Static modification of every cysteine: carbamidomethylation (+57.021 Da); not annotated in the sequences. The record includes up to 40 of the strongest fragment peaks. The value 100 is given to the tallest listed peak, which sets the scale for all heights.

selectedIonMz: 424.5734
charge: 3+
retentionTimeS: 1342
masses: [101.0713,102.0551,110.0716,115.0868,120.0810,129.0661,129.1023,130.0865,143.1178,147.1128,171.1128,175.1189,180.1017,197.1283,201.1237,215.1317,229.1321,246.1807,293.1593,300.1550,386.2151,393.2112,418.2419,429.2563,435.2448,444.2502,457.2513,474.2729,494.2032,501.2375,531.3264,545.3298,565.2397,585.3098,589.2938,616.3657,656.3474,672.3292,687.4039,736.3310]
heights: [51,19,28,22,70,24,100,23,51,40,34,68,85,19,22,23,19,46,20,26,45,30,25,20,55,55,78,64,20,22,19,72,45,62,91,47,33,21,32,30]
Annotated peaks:
y1	147.1128
y2	246.1807
y5	545.3298
y6	616.3657
y7	687.4039
b4	386.2151
b5	457.2513
b5++	229.1321
b6	585.3098
b6++	293.1593
b7	656.3474
y1-H2O	129.1023
y1-NH3	130.0865
y9-NH3++	435.2448
a5	429.2563
int. GLE	300.1550
imm. Q	101.0713
imm. E	102.0551
Leading candidate: SRAAAQAAGLEVK
Conf.: confident
Formula: C53H94N18O18
Precursor mass error: -0.8 ppm
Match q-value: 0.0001
Protein: Ketol-acid reductoisomerase (NADP(+)) (ilvC, Q2RIS6)
Order not shown by the fragments: S1-A4, G9-E11

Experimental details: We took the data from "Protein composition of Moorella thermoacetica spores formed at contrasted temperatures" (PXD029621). The sample originates from Moorella thermoacetica ATCC 39073. Recorded for this sample: strain: ATCC 39073; material: spores; treatment: sporulation at 55 °C; medium: meat liver agar; extract: total spore protein extract. The proteins had been digested by trypsin. Mass spectrometer Exactive Plus, fragmentation HCD.